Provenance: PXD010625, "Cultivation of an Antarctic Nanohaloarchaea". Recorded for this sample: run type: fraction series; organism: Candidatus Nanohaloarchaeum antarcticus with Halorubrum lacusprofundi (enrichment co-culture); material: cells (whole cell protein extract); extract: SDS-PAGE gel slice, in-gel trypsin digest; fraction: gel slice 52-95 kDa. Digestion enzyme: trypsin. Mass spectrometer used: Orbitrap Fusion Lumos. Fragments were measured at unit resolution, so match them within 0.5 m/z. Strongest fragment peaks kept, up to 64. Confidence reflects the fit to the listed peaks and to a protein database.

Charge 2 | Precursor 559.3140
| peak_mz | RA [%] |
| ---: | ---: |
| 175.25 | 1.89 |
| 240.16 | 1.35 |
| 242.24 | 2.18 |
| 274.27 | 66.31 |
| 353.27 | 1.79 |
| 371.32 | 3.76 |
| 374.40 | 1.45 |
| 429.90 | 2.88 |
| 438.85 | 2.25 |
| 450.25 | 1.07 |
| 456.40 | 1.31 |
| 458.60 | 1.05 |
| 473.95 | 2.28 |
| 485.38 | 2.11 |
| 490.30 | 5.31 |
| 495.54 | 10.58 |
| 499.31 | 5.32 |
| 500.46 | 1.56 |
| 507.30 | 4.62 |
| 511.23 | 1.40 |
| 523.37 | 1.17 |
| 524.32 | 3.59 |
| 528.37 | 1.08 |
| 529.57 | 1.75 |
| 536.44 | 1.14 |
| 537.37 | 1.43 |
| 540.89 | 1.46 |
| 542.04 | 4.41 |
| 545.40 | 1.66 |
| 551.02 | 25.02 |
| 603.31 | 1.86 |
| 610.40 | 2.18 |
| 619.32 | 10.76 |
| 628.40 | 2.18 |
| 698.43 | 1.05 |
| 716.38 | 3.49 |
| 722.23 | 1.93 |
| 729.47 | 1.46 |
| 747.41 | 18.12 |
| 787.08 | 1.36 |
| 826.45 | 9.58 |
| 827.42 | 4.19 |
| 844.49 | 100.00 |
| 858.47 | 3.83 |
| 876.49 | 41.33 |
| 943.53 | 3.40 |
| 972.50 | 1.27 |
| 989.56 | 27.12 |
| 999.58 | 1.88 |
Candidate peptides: {"KLEKETDVR": "firm"}
Formula: C47H84N14O17; Theoretical neutral mass: 1116.6139 Da; Share of listed intensity explained: 79%; Cleavages seen: 7 of 8; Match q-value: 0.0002; Residues whose order the peaks leave open: T6-D7
Identified fragments: {"242.24": "b2", "274.27": "y2", "429.90": "y7-H2O(2+)", "438.85": "y7(2+)", "490.30": "y4", "495.54": "y8(2+)", "499.31": "b4", "500.46": "b4 iso1", "610.40": "b5-H2O", "619.32": "y5", "628.40": "b5", "747.41": "y6", "826.45": "b7-H2O", "844.49": "b7", "858.47": "y7-H2O", "876.49": "y7", "943.53": "b8", "989.56": "y8"}